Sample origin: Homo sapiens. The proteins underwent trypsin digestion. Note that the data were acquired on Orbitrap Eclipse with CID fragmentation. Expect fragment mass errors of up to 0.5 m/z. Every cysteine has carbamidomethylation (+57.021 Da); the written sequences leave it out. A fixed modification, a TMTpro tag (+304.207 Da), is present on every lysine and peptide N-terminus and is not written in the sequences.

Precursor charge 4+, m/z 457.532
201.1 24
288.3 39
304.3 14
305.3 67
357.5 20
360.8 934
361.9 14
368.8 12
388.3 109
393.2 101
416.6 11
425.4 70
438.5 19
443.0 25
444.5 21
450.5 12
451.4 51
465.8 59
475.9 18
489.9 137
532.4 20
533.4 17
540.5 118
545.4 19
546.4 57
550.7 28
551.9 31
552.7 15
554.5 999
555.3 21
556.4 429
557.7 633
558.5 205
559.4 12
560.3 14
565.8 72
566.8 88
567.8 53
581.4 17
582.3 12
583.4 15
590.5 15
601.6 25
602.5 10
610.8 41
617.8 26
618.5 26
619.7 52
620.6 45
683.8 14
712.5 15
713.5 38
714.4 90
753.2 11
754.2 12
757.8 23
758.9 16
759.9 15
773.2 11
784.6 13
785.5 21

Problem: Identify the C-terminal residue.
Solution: Lysine, i.e. K.

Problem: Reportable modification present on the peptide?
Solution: No modifications to list.

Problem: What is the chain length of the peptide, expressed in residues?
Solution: Peptide length = 9 residues.

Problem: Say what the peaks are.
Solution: y3^2 360.8; y1 451.4; b5^2 or y5^2 489.9; y6^2 546.4; b6^2 554.5

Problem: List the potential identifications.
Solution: RFQLEELRK - high, 99%

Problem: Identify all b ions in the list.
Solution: b6.

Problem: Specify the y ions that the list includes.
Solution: y1, y3 and y6.